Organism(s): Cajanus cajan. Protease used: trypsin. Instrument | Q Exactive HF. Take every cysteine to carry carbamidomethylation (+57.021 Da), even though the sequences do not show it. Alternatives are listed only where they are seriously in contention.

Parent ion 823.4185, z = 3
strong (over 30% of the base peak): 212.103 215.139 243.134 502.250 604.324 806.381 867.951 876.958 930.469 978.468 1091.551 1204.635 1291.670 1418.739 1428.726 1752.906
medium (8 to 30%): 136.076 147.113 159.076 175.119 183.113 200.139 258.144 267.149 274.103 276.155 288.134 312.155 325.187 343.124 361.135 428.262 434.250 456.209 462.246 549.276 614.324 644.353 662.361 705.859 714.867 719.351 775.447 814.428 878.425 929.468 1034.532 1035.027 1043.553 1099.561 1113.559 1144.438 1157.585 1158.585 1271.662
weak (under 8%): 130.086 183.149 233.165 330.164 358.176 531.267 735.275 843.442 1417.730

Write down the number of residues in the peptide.
Residue count: 24.

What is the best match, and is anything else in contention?
* IESADSIPNLHSIITASDGAMVAR 99%

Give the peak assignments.
159.076 int. SA, 175.119 y1, 212.103 int. PN, 215.139 a2, 243.134 b2, 274.103 int. SAD, 312.155 b3-H2O, 325.187 int. IPN, 330.164 b3, 361.135 int. SADS, 462.246 int. PNLH, 549.276 int. PNLHS, 604.324 y6, 662.361 int. PNLHSI, 705.859 y14-H2O++, 714.867 y14++, 719.351 y7, 806.381 y8, 867.951 y17-H2O++, 876.958 y17++, 978.468 y10, 1034.532 y20++, 1035.027 y20++ isotope, 1091.551 y11, 1113.559 y22++, 1204.635 y12, 1291.670 y13, 1428.726 y14, 1752.906 y17

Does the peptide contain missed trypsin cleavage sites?
No missed sites.

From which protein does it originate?
Pyruvate kinase (KK1_007517, A0A151U6B0), residues 322 to 345 (not unique: other genes encoding it, 1).

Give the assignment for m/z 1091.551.
m/z 1091.551, ion y11, the last 11 residues (ITASDGAMVAR), charge 1+.